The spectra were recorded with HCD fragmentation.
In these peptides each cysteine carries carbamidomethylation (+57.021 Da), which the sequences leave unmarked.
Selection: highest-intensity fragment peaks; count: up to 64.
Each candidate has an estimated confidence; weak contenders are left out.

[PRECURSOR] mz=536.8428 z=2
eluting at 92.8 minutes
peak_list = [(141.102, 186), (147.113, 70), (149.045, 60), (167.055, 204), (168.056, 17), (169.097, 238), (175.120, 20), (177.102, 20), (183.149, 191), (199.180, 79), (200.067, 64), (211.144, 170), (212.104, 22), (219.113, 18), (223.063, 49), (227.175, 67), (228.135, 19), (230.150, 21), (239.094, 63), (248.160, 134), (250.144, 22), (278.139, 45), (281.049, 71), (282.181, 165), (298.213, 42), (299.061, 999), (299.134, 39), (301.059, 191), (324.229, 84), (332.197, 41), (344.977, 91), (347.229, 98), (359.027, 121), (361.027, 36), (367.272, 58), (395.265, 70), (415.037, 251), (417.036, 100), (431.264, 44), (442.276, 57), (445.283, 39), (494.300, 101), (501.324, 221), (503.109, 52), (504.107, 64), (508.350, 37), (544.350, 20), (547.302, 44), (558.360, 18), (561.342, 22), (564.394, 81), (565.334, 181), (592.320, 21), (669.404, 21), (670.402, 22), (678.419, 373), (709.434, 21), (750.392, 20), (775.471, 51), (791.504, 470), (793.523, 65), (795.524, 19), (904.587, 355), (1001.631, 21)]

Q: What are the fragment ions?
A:
ion	m/z
y1	147.113
y2	248.160
y3	347.229
y4	494.300
y5	565.334
y6	678.419
y7	791.504
y8	904.587
y9	1001.631
y9++	501.324
b2	169.097
b3	282.181
b4	395.265
b5	508.350
y2-H2O	230.150
a2	141.102
a4	367.272
int. PL-CO	183.149
int. LL-CO	199.180
int. PL	211.144
int. AF	219.113
int. LL	227.175
int. LLA	298.213
int. PLL	324.229
int. LAF	332.197
int. LAFV	431.264
int. LLAF	445.283

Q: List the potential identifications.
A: APLLLAFVTK
Posterior probability: 99%

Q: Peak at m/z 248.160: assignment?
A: m/z 248.160 represents y2, namely the last 2 residues (TK), charge 1+.

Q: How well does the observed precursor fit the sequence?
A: Computed m/z 536.8419, giving +1.7 ppm error.

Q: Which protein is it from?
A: Ran GTPase-activating protein 1 (RANGAP1, P46060), residues 556 to 565.